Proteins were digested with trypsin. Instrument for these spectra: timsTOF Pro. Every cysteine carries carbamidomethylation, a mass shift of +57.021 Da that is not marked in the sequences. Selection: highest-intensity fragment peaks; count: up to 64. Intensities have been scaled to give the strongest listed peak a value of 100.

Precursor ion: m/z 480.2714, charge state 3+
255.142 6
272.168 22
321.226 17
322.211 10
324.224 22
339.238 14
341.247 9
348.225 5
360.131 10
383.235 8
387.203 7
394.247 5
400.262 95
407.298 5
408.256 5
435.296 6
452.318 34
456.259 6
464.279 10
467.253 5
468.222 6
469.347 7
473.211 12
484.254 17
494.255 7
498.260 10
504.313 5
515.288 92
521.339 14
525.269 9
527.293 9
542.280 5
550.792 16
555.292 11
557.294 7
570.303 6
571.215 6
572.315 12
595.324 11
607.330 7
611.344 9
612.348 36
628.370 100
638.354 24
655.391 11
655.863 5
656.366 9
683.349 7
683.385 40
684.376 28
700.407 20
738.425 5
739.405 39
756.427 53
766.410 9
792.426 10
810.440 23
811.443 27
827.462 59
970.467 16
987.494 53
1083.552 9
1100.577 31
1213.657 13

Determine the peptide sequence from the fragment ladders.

The neutral mass calculated from the precursor m/z 480.2714 and charge 3+ is 1437.792 Da.

y series, C-terminal end first, starting from the mass of water plus a proton (19.018):
y2 272.168: +253.150 = a gap, perhaps P + R
y3 400.262: +128.094 = K
y4 515.288: +115.026 = D
y5 628.370: +113.082 = L/I
y6 756.427: +128.057 = Q
y7 827.462: +71.035 = A
y8 987.494: +160.032 = C(+57.02)
y9 1100.577: +113.083 = L/I
y10 1213.657: +113.080 = L/I
Whole peptide (MH+) minus the last y ion: 225.14 = a gap, perhaps K + P

The b series goes from the N-terminus, and its starting value is a proton (1.007):
b 339.238: +338.231 = unidentified residues
b 452.318: +113.080 = L/I
b 612.348: +160.030 = C(+57.02)
b 683.385: +71.037 = A
b 811.443: +128.058 = Q

Combined: {225.14}LLCAQLDK{253.150}. These steps give only the mass of each gap. L is written for L/I.

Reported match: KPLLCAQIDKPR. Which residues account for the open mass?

225.14 Da is KP, whose residues add up to 225.148.
253.150 Da is PR, whose residues add up to 253.154.
The peptide's calculated mass is 1437.813 Da.

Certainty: 99%
Explained peaks: 255.142 [y2-NH3] | 272.168 [y2] | 321.226 [b3-H2O] | 322.211 [b3-NH3] | 324.224 [int. PLL] | 339.238 [b3] | 360.131 [int. CAQ] | 383.235 [y3-NH3] | 387.203 [int. LLC] | 400.262 [y3] | 435.296 [b4-NH3] | 452.318 [b4] | 473.211 [int. LCAQ] | 484.254 [int. PLLC] | 494.255 [y8++] | 498.260 [y4-NH3] | 515.288 [y4] | 542.280 [y9-NH3++] | 550.792 [y9++] | 555.292 [int. PLLCA] | 595.324 [b5-NH3] | 607.330 [y10++] | 611.344 [y5-NH3] | 612.348 [b5] | 628.370 [y5] | 655.391 [a6] | 655.863 [y11++] | 683.349 [int. PLLCAQ] | 683.385 [b6] | 738.425 [y6-H2O] | 739.405 [y6-NH3] | 756.427 [y6] | 810.440 [y7-NH3] | 811.443 [b7] | 827.462 [y7] | 970.467 [y8-NH3] | 987.494 [y8] | 1083.552 [y9-NH3] | 1100.577 [y9] | 1213.657 [y10]